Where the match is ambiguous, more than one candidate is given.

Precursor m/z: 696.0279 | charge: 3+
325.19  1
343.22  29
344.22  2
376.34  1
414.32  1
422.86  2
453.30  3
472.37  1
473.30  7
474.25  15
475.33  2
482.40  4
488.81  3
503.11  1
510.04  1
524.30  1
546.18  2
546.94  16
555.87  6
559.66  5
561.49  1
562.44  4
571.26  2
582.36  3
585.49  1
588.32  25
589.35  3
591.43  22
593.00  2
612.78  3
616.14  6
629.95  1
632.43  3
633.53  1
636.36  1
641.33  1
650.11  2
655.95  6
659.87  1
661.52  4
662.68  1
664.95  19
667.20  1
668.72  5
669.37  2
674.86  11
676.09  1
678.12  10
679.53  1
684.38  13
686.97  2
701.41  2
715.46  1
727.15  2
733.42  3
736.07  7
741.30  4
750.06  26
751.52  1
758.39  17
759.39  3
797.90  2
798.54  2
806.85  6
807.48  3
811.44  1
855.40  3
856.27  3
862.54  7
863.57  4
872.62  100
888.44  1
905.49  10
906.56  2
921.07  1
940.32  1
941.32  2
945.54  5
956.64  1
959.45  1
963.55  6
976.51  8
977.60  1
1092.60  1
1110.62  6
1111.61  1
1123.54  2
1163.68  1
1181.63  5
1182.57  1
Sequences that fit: {"[TMT6plex]-ALFATETFAM[Oxidation]GINMPAR": "almost certain, 99%"}
Molecular formula: C90[13C]4H149N22[15N]O26S2
Precursor error: +1.4 ppm
Organism: Homo sapiens
Neutral mass: 2085.062 Da
Assigned peaks: 872.62 b14++; 343.22 y3+; 750.06 b12++; 588.32 y5+; 591.43 b9++; 664.95 b10++; 758.39 y7+; 546.94 b8-H2O++; 474.25 y4+; 684.38 y6-NH3+ or b11-H2O++; 905.49 y8+; 976.51 y9+; 862.54 b6+; 555.87 b8++; 655.95 b10-H2O++; 1110.62 b8+; 963.55 b7+; 1181.63 b9+; 945.54 b7-H2O+; 562.44 y10++; 632.43 b4+; 488.81 y9++; 733.42 b5+; 589.35 y5+ isotope; 453.30 y8++; 612.78 y11++; 582.36 b9-H2O++; 759.39 y7+ isotope; 701.41 y6+; 571.26 y5-NH3+; 475.33 y4+ isotope; 906.56 y8+ isotope; 977.60 y9+ isotope; 1111.61 b8+ isotope; 1182.57 b9+ isotope; 633.53 b4+ isotope

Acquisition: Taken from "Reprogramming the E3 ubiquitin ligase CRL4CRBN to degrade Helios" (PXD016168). Sample origin: Homo sapiens. Sample details: run type: fraction series; strain: Jurkat; material: cells; health: T-cell acute lymphoblastic leukemia cell line; time: 4 hours; tmt channels: vehicle (DMSO) x3, ALV1 1 µM, ALV2 1 µM; fraction: 7. The protease here was trypsin. Which instrument and fragmentation? Orbitrap Fusion Lumos and CID. The fragment scans are low resolution (about ±0.5 m/z).